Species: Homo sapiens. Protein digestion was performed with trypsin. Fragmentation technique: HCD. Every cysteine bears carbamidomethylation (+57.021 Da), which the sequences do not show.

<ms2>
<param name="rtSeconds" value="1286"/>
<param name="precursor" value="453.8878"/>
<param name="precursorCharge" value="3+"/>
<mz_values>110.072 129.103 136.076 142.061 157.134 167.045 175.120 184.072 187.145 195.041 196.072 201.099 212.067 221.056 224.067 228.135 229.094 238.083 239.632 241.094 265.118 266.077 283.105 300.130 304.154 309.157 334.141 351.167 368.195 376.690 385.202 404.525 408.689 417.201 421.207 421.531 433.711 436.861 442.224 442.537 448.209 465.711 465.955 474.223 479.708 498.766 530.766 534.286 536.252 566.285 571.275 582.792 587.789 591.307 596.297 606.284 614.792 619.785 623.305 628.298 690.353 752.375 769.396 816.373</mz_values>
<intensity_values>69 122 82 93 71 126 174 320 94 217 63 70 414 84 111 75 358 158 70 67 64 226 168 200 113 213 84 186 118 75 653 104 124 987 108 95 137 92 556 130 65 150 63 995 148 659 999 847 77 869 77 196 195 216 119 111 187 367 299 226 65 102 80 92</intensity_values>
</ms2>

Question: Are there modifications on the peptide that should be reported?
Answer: Yes, record oxidation on M9.

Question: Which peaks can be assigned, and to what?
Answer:
| m/z | ion |
|---|---|
| 530.77 | y8++ |
| 474.22 | y7++ |
| 417.20 | y6++ |
| 566.29 | y9++ |
| 534.29 | y9-CH4SO++ |
| 498.77 | y8-CH4SO++ |
| 385.20 | y6-CH4SO++ |
| 442.22 | y7-CH4SO++ |
| 212.07 | b2-NH3+ |
| 229.09 | b2+ |
| 623.31 | y10++ |
| 591.31 | y10-CH4SO++ |
| 300.13 | b3+ |
| 614.79 | y10-NH3++ |
| 175.12 | y1+ |
| 283.11 | b3-NH3+ |
| 465.71 | y7-NH3++ |
| 408.69 | y6-NH3++ |
| 304.15 | y4++ |
| 816.37 | y6-NH3+ |
| 769.40 | y6-CH4SO+ |
| 228.14 | int(LN) |
| 201.10 | a2+ |
| 239.63 | y3++ |
| 448.21 | parent-NH3+++ |

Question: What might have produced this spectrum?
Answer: NNALNPEEM(+15.99)RR - firm

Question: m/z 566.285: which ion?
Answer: The annotation at m/z 566.285 is y9++, which stands for the last 9 residues (ALNPEEMRR), charge 2+.